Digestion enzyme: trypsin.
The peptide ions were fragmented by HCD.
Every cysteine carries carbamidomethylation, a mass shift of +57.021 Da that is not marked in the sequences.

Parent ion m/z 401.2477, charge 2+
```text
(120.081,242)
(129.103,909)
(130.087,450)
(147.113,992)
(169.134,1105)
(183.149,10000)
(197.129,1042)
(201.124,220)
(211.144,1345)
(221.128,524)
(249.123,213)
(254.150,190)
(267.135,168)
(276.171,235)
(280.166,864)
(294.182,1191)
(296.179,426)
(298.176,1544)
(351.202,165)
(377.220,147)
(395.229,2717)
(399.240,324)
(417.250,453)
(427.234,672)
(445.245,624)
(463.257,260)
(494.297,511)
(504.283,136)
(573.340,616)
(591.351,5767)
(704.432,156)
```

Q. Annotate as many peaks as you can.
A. 147.113 is y1+ +K, 294.182 is y2+ +F, 395.229 is y3+ +T, 494.297 is y4+ +V, 591.351 is y5+ +P, 296.179 is y5++, 704.432 is y6+ +I, 211.144 is b2+ +PI, 129.103 is y1-H2O+, 130.087 is y1-NH3+, 276.171 is y2-H2O+, 377.220 is y3-H2O+, 573.340 is y5-H2O+, 183.149 is a2+, 169.134 is int. PV-CO, 197.129 is int. PV, 201.124 is int. VT, 221.128 is int. TF-CO, 249.123 is int. TF, 280.166 is int. PVT-H2O, 298.176 is int. PVT, 445.245 is int. PVTF, 120.081 is imm F

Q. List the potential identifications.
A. PIPVTFK [99%]

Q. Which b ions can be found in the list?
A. b2.

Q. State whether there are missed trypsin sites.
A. The peptide contains none.

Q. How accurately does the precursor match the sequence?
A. The calculated value is m/z 401.2471, and the resulting error is +1.5 ppm.

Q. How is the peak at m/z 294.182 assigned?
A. The identity of the m/z 294.182 peak is y2+: the last 2 residues (FK), charge 1+.